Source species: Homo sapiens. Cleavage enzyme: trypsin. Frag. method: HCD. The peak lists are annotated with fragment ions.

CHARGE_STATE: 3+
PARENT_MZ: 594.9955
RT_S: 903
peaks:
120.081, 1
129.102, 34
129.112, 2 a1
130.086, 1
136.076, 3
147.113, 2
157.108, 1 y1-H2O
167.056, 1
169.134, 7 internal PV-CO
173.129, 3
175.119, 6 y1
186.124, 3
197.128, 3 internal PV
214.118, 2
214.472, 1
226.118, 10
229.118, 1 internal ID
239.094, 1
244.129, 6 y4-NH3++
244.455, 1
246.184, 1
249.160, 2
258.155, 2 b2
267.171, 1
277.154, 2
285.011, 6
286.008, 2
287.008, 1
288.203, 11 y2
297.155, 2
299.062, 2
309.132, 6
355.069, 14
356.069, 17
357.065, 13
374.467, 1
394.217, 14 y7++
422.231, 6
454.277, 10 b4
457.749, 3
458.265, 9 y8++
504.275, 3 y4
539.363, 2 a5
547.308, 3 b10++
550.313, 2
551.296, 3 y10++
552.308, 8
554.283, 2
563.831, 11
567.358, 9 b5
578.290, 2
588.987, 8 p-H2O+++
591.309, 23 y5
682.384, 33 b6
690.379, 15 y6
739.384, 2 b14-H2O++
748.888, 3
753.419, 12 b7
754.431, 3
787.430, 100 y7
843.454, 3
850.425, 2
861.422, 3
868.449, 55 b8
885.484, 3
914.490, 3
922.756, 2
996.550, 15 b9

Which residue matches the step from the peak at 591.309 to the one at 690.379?
The residue matching the gap of 99.070 is valine (V), residue mass 99.068.

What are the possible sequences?
RTPVIDADKPVSSQ[Deamidated]LR
Assignment confidence: 99%

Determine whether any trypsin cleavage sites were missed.
Missed after R1; count 1.